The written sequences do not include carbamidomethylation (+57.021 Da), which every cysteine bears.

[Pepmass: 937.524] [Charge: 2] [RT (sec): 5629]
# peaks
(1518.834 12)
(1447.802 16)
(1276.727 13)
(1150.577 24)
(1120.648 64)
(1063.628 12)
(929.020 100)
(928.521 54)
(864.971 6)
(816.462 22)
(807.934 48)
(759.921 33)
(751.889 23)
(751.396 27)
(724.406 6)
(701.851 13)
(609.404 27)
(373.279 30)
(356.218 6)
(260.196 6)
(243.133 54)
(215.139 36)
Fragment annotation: 215.139 a2, 243.133 b2, 260.196 y2, 356.218 b3, 373.279 y3, 609.404 y5, 701.851 b14++, 724.406 y14++, 751.396 b15++, 759.921 y15++, 807.934 b16++, 816.462 y16++, 928.521 prec-H2O++, 929.020 prec-NH3++, 1063.628 y9, 1120.648 y10, 1276.727 y12, 1447.802 y14, 1518.834 y15
Sequence: EIIAGNGVGPNKDHVLLK
Estimated confidence: very high, 99%
Alternatives: none found
Calculated mass: 1873.0421 Da
Protein match: Succinate dehydrogenase flavoprotein subunit (sdhA, Q88FA7)
Residues: 299-316
Organism: Pseudomonas putida
Residues the ladder does not order: E1-I2, G5-N6, G7-V8, P10-D13, L17-K18

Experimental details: The sample was obtained from Pseudomonas putida KT2440. Conditions of this sample: strain: PaW85 (KT2440 isogenic); material: whole cells; genotype: rluA deletion; medium: M9 glucose + casamino acids; time: mid-log phase. Enzyme used for proteolysis: trypsin. Note that the instrument was LTQ Orbitrap XL.